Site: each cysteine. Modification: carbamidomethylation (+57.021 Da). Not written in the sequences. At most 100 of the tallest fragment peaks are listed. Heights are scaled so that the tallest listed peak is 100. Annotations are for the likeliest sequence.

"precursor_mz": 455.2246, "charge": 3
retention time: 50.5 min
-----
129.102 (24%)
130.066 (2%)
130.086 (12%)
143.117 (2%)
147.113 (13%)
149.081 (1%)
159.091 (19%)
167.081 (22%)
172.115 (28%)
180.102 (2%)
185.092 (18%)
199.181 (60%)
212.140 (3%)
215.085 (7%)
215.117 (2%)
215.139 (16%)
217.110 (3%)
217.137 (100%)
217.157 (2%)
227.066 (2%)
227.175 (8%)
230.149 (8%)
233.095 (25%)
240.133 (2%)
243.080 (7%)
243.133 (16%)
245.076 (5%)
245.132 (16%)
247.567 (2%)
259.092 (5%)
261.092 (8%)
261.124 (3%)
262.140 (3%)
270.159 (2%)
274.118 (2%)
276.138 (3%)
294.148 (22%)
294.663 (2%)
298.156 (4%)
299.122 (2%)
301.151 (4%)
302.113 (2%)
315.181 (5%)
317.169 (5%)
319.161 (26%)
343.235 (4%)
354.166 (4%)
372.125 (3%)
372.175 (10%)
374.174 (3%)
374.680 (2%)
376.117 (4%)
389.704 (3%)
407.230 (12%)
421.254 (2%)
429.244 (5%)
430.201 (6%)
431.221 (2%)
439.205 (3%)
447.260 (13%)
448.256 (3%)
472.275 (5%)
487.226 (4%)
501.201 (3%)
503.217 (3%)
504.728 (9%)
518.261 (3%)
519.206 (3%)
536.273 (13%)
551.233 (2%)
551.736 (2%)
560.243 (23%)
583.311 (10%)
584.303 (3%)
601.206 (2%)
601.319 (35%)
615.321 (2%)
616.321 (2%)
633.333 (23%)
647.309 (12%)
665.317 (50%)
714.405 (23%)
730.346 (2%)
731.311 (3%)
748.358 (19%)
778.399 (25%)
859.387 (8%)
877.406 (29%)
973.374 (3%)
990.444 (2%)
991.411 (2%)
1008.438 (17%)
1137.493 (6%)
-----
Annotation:
129.102  y1-H2O
130.086  y1-NH3
147.113  y1
159.091  W immonium
199.181  a2
227.175  b2
262.140  y2
301.151  y3-H2O
317.169  y5^2
319.161  y3
374.174  internal IEM
374.680  y6^2
376.117  internal MED
429.244  y4-H2O
430.201  y7-H2O^2
439.205  y7^2
447.260  y4
487.226  internal DWKG
503.217  internal IEME
504.728  y8^2
560.243  y9-H2O^2
615.321  y5-H2O
616.321  y5-NH3
633.333  y5
730.346  y6-H2O
748.358  y6
859.387  y7-H2O
877.406  y7
990.444  y8-H2O
991.411  y8-NH3
1008.438  y8
1137.493  y9
Putative peptide: LIEMEDWKGDK, probability 99%
Modified residues: none
Chemical formula: C60H94N14O20S
Calculated mass: 1362.6490 Da
Mass error: +2.2 ppm
Explained intensity: 38%
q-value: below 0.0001
Protein's organism: Homo sapiens
Precursor neutral mass: 1362.652 Da
Residues the ladder does not order: none

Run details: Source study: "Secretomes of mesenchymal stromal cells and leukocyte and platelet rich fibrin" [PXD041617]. Sample source (organism): Homo sapiens. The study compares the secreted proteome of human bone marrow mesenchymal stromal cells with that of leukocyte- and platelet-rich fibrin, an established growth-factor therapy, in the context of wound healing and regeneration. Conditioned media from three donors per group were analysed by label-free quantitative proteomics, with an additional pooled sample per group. Conditioned media (48 h supplement-free culture or L-PRF), 3 kDa ultrafiltration, BCA assay, 10 µg protein trypsin digested; 0.5 µg peptides on Ultimate 3000 nano-LC with Orbitrap Exploris 480, label-free quantitation. Sample conditions: material: L-PRF conditioned medium; extract: conditioned medium, 3 kDa ultrafiltration. Cleavage enzyme: trypsin. Acquired with HCD fragmentation.